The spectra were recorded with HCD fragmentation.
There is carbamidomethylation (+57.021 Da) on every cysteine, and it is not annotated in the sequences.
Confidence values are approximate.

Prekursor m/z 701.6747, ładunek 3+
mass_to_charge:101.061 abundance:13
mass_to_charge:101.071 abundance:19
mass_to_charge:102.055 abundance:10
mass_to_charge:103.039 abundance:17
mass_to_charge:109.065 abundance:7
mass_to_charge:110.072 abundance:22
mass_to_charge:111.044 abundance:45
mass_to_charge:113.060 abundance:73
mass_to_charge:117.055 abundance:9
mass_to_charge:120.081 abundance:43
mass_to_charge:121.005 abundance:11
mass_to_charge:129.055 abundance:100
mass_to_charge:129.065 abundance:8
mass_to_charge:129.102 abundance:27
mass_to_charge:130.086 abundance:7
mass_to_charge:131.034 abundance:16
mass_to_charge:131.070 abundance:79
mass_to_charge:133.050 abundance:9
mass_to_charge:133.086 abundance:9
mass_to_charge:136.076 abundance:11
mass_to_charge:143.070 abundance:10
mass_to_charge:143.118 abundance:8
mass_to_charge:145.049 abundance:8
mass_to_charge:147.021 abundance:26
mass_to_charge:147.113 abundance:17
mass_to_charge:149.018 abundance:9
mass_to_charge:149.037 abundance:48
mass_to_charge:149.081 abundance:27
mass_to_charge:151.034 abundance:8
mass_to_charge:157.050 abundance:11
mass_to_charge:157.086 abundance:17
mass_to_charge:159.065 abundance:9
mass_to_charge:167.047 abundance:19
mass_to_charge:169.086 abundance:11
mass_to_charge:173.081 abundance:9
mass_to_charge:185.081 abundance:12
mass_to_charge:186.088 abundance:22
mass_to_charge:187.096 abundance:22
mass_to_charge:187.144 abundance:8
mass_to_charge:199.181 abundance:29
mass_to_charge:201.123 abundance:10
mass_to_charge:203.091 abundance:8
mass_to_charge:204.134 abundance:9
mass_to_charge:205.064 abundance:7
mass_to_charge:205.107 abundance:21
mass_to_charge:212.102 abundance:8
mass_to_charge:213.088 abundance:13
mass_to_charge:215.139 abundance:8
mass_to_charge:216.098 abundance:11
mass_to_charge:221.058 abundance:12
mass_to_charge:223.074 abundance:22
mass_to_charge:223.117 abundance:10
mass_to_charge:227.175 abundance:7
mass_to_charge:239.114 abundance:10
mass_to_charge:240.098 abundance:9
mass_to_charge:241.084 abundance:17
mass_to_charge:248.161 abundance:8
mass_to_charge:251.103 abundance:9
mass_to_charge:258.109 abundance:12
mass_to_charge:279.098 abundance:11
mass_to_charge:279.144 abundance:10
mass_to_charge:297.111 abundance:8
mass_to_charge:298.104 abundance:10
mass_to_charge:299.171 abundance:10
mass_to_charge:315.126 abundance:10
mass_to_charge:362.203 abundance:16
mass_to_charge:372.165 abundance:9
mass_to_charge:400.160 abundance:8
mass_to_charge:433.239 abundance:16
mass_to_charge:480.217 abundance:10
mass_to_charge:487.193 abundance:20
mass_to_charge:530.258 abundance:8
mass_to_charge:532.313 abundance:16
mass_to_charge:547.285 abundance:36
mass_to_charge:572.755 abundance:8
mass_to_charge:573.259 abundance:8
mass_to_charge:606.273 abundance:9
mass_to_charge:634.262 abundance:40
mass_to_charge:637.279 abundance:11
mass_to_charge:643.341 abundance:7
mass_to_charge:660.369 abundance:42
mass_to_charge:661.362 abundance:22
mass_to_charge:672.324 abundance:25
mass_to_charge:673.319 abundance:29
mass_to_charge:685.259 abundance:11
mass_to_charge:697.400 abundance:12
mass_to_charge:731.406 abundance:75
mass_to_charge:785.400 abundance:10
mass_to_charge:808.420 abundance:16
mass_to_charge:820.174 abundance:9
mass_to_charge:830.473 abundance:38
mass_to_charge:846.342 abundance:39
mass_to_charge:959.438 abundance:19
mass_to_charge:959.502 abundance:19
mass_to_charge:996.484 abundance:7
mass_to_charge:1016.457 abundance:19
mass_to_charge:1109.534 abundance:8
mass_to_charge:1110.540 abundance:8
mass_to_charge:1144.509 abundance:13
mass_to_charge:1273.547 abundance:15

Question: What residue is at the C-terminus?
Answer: Lysine [K].

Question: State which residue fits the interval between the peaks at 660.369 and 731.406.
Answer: The residue mass of alanine (A) is 71.037, which matches the gap of 71.037.

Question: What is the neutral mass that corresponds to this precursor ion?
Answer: 2102.002 Da; that is (m/z − 1.00728) times 3.

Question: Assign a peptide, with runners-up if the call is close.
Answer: SFHDFPDLGQEVALNANTK (prob. 99%)

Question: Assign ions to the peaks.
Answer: 147.113 is y1 | 248.161 is y2 | 362.203 is y3 | 433.239 is y4 | 547.285 is y5 | 660.369 is y6 | 731.406 is y7 | 830.473 is y8 | 372.165 is b3 | 487.193 is b4 | 634.262 is b5 | 846.342 is b7 | 959.438 is b8 | 480.217 is b8^2 | 1016.457 is b9 | 1144.509 is b10 | 572.755 is b10^2 | 1273.547 is b11 | 637.279 is b11^2 | 129.102 is y1-H2O | 130.086 is y1-NH3 | 530.258 is y5-NH3 | 643.341 is y6-NH3 | 299.171 is int(LGQ) | 400.160 is int(FHD) | 101.071 is imm Q | 102.055 is imm E | 110.072 is imm H | 120.081 is imm F | 573.259 is b10^2 iso1

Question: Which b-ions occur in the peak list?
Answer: b3, b4, b5, b7, b8, b9, b10 and b11.